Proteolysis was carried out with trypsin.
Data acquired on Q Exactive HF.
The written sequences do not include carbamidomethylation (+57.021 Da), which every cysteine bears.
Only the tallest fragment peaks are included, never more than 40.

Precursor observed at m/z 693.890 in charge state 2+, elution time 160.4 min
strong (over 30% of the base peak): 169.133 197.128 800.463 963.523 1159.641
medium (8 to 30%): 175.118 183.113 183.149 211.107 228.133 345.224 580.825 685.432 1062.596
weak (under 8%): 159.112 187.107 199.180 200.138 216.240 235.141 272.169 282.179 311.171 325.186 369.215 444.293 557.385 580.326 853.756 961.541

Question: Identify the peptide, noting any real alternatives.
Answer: LNPVYDQLVGLR 99%

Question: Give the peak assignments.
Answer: 169.133 = internal PV-CO, 175.118 = y_1+, 197.128 = internal PV, 200.138 = a_2+, 211.107 = b_2-NH3+, 228.133 = b_2+, 311.171 = internal NPV, 325.186 = b_3+, 345.224 = y_3+, 444.293 = y_4+, 580.326 = y_10++, 685.432 = y_6+, 800.463 = y_7+, 963.523 = y_8+, 1062.596 = y_9+, 1159.641 = y_10+

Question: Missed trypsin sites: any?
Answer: None present.

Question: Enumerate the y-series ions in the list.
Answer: y1, y3, y4, y6, y7, y8, y9 and y10.

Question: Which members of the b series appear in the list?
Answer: b2 and b3.